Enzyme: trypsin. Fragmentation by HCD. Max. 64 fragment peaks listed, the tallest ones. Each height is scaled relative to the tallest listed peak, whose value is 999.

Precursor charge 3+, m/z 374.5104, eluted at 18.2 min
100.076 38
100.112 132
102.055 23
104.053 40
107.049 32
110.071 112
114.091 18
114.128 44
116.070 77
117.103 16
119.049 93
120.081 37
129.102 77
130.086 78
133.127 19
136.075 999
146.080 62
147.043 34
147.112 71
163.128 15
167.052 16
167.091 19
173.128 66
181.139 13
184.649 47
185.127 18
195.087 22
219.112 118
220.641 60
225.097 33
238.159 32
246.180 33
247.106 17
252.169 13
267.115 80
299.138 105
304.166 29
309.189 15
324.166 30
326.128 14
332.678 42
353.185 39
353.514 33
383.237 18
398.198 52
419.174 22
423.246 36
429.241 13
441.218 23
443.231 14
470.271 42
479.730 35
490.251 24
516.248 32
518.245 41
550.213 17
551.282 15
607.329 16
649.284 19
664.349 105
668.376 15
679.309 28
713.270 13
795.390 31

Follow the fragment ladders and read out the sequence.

For precursor m/z 374.5104 and charge 3+: neutral mass 1120.509 Da.

From a start of water plus a proton (19.018), the y ions read from the C-terminal end:
y1 147.112: +128.094 = K
y2 246.180: +99.068 = V
y3 383.237: +137.057 = H
y4 470.271: +87.034 = S
y5 607.329: +137.058 = H
y6 664.349: +57.020 = G
y7 795.390: +131.041 = M
MH+ - last y ion: 326.13 = perhaps Y + Y

What the steps support is <gap 326.13>MGHSHVK; they leave the rest open.

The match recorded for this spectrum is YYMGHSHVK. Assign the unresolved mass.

326.13 Da is YY, whose residues add up to 326.127.
Calculated mass 1120.512 Da; observed 1120.509 Da.

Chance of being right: 99%
Peak identities: Imm-M 104.053 | Imm-H 110.071 | y1-H2O 129.102 | y1-NH3 130.086 | Imm-Y 136.075 | y1 147.112 | int(GH-CO) 167.091 | int(GH) 195.087 | int(HS) 225.097 | y2 246.180 | a2 299.138 | y5^2 304.166 | y6-NH3^2 324.166 | int(MGH) 326.128 | y6^2 332.678 | y3 383.237 | y7^2 398.198 | int(GHSH) 419.174 | y4 470.271 | y8^2 479.730 | y5 607.329 | y6 664.349 | y7 795.390